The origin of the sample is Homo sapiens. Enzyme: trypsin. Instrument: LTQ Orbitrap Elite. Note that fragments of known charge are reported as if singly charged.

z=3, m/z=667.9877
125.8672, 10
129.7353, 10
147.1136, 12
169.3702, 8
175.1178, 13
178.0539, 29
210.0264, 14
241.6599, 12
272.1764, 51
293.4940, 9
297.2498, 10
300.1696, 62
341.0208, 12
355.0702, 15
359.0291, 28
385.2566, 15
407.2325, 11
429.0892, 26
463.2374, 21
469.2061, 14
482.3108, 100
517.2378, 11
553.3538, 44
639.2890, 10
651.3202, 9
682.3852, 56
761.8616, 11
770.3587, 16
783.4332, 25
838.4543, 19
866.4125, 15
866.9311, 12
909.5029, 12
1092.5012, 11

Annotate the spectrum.
* 175.1178 = y(1)
* 241.6599 = y(4) 2+
* 272.1764 = a(2)
* 300.1696 = b(2)
* 385.2566 = y(3)
* 463.2374 = b(3)
* 469.2061 = internal PQQD
* 482.3108 = y(4)
* 517.2378 = internal YPQQ
* 553.3538 = y(5)
* 682.3852 = y(6)
* 761.8616 = y(13)-NH3 2+
* 770.3587 = y(13) 2+
* 783.4332 = y(7)

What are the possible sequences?
#1 WIYPQQDC[+57.0215]QTEAPPLR, 0.99